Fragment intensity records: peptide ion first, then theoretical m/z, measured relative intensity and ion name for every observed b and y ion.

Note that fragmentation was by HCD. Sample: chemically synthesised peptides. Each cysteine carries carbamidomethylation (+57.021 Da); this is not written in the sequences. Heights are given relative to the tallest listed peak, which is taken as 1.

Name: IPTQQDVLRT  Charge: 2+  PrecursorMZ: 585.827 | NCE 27
529.285, 1.000 y(9)++
960.511, 0.100 y(8)
731.405, 0.070 y(6)
211.144, 0.060 b(2)
526.298, 0.060 b(9)++
603.346, 0.050 y(5)
859.463, 0.050 y(7)
1057.564, 0.050 y(9)
480.759, 0.040 y(8)++
488.319, 0.040 y(4)
276.167, 0.030 y(2)
389.251, 0.030 y(3)
312.192, 0.020 b(3)
430.235, 0.020 y(7)++
440.250, 0.020 b(4)
568.309, 0.020 b(5)
683.336, 0.010 b(6)

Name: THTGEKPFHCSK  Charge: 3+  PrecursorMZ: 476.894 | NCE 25
595.785, 1.000 y(10)++
239.114, 0.410 b(2)
545.261, 0.180 y(9)++
388.181, 0.160 y(6)++
775.356, 0.160 y(6)
147.113, 0.090 y(1)
452.229, 0.080 y(7)++
327.664, 0.070 b(6)++
664.314, 0.070 y(11)++
340.162, 0.060 b(3)
531.234, 0.060 y(4)
526.226, 0.050 b(5)
654.321, 0.050 b(6)
394.175, 0.040 y(3)
641.785, 0.040 b(11)++
376.190, 0.030 b(7)++
234.145, 0.020 y(2)
449.725, 0.020 b(8)++
516.750, 0.020 y(8)++
678.303, 0.020 y(5)

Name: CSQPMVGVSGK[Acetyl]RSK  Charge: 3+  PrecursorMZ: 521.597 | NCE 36
860.495, 1.000 y(8)
704.405, 0.890 y(6)
594.332, 0.790 y(11)++
959.563, 0.560 y(9)
480.285, 0.320 y(9)++
617.373, 0.300 y(5)
376.129, 0.240 b(3)
430.751, 0.210 y(8)++
1090.604, 0.190 y(10)
352.706, 0.180 y(6)++
147.113, 0.170 y(1)
248.070, 0.160 b(2)
545.805, 0.160 y(10)++
803.473, 0.150 y(7)
604.222, 0.110 b(5)
1187.656, 0.090 y(11)
473.181, 0.080 b(4)
390.246, 0.050 y(3)
234.145, 0.030 y(2)
760.312, 0.030 b(7)
560.352, 0.020 y(4)

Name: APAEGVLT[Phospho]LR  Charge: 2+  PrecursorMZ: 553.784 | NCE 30
169.097, 1.000 b(2)
518.265, 0.940 y(9)++
738.391, 0.640 y(6)
938.471, 0.640 y(8)
288.203, 0.520 y(2)
240.134, 0.480 b(3)
369.177, 0.480 b(4)
175.119, 0.320 y(1)
867.434, 0.260 y(7)
525.267, 0.130 b(6)
681.370, 0.130 y(5)
582.301, 0.120 y(4)
1035.523, 0.070 y(9)
638.351, 0.060 b(7)

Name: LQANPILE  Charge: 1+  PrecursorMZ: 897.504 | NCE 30
471.281, 1.000 y(4)
242.150, 0.560 b(2)
261.145, 0.490 y(2)
524.283, 0.380 b(5)
427.230, 0.370 b(4)
313.187, 0.230 b(3)
637.367, 0.210 b(6)
750.451, 0.150 b(7)
148.060, 0.120 y(1)
585.324, 0.080 y(5)